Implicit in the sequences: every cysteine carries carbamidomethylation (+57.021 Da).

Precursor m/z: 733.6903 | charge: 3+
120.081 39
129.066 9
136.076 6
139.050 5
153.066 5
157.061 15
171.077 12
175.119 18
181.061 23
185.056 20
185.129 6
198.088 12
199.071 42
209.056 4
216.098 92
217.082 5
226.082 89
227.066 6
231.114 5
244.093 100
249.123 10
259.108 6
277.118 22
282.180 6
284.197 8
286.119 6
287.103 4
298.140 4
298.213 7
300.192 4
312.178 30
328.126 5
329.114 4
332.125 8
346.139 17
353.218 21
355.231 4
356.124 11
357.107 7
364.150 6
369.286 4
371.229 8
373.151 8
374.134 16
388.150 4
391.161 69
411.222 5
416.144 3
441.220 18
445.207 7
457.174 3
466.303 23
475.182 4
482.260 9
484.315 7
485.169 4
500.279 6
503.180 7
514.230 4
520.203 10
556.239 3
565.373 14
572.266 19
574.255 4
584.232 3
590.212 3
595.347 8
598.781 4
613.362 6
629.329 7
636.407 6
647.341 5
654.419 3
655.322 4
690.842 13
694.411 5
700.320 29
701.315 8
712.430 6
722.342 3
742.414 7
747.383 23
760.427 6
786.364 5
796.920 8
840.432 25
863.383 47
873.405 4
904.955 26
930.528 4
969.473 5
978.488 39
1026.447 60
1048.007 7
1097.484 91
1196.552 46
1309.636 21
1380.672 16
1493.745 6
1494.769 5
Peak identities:
175.119: y1
312.178: y2
441.220: y3
572.266: y4
700.320: y5
863.383: y6
1026.447: y7
1097.484: y8
1196.552: y9
598.781: y9^2
1309.636: y10
655.322: y10^2
1380.672: y11
690.842: y11^2
1493.745: y12
747.383: y12^2
796.920: y13^2
840.432: y14^2
904.955: y15^2
978.488: y16^2
244.093: b2
391.161: b3
520.203: b4
226.082: b2-H2O
227.066: b2-NH3
373.151: b3-H2O
374.134: b3-NH3
503.180: b4-NH3
590.212: b5-NH3
873.405: b8-NH3
216.098: a2
185.129: internal LA
199.071: internal ES-H2O
217.082: internal ES
249.123: internal EF-CO
259.108: internal EF-H2O
277.118: internal EF
282.180: internal SVL-H2O
284.197: internal VLA
298.213: internal LAL
300.192: internal SVL
346.139: internal FES-H2O
355.231: internal ALVA
364.150: internal FES
371.229: internal SVLA
120.081: Imm-F
136.076: Imm-Y
Ranked matches:
1. NEFESVLALVAYYQMEHR (confidence 0.99)
Modifications: none
Elemental formula: C99H147N25O30S
Calculated mass: 2198.0466 Da
Precursor error: +1.1 ppm
Matched intensity: 75%
Bond coverage: 16 of 17
Protein: NCK-interacting protein with SH3 domain (NCKIPSD, Q9NZQ3)
Position in protein: 436-453

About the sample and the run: Source organism: Homo sapiens. Proteolytic enzyme: trypsin. Fragmentation method: HCD.